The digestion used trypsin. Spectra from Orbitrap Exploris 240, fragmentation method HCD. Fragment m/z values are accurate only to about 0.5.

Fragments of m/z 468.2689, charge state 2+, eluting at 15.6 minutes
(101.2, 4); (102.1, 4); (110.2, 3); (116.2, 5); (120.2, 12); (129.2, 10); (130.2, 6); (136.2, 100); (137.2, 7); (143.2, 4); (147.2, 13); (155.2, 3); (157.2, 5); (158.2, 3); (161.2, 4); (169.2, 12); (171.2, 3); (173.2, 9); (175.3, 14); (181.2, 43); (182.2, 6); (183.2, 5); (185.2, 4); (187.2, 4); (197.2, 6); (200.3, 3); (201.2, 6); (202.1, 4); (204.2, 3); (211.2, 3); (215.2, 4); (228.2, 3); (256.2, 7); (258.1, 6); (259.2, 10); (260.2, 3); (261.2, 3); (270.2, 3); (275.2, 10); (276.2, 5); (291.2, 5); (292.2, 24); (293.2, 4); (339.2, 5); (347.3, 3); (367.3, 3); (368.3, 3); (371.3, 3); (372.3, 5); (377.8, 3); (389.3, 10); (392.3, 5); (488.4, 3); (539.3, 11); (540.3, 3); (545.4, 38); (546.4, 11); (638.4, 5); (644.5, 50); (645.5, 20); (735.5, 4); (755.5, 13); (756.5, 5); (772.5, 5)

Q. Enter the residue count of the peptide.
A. Residues: 8.

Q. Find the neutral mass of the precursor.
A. (m/z − 1.00728) × 2 = 934.523 Da.

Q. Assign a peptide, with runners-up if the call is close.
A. YQVGVITR
P(correct): 0.99
Other possibilities: n/a

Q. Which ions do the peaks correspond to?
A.
157.2  y1-H2O
175.3  y1
259.2  y2-NH3
275.2  b2-NH3
276.2  y2
292.2  b2
371.3  y3-H2O
372.3  y3-NH3
389.3  y3
488.4  y4
545.4  y5
546.4  y5 isotope
644.5  y6
645.5  y6 isotope
755.5  y7-NH3
756.5  y7-NH3 isotope
772.5  y7